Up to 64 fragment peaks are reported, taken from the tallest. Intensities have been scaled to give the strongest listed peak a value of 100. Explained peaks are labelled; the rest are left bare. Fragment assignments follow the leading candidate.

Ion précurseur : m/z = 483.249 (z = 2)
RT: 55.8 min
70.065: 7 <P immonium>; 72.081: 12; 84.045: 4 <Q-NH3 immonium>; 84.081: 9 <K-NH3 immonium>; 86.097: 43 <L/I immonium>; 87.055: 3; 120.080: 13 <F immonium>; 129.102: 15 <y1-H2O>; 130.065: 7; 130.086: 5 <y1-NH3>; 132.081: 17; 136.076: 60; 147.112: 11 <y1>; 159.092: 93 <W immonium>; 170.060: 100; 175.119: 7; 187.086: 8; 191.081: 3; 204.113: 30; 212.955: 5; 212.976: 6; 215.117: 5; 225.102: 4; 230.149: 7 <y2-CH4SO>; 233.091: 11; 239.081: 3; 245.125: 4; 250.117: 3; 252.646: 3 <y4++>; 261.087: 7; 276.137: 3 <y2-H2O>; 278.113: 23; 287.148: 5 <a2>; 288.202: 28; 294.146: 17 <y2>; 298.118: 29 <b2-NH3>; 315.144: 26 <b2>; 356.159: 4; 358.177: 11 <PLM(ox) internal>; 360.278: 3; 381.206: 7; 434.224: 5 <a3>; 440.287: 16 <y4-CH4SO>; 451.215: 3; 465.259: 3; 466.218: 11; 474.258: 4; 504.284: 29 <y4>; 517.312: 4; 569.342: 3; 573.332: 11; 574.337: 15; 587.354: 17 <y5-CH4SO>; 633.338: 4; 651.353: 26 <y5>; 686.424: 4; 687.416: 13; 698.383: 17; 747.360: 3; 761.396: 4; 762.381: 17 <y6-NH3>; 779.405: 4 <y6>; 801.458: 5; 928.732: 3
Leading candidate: WQFPLM(ox)K (prob. 99%)
PTMs: oxidation on M6
Molecular formula: C47H68N10O10S
Monoisotopic mass: 964.4841 Da
Share of listed intensity explained: 47%
Bond coverage: 5 of 6
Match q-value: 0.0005
Observed mass: 964.483 Da

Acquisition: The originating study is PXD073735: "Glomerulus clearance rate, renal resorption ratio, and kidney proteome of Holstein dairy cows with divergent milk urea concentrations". The sample is from Bos taurus. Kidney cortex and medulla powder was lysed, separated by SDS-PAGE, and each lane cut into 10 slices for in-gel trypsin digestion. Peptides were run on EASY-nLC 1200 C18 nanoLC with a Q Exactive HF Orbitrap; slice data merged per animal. Sample details: strain: German Holstein; material: kidney cortex and medulla; medium: total mixed ration, 15% crude protein. Proteolysis: trypsin. Instrument of acquisition: Q Exactive HF.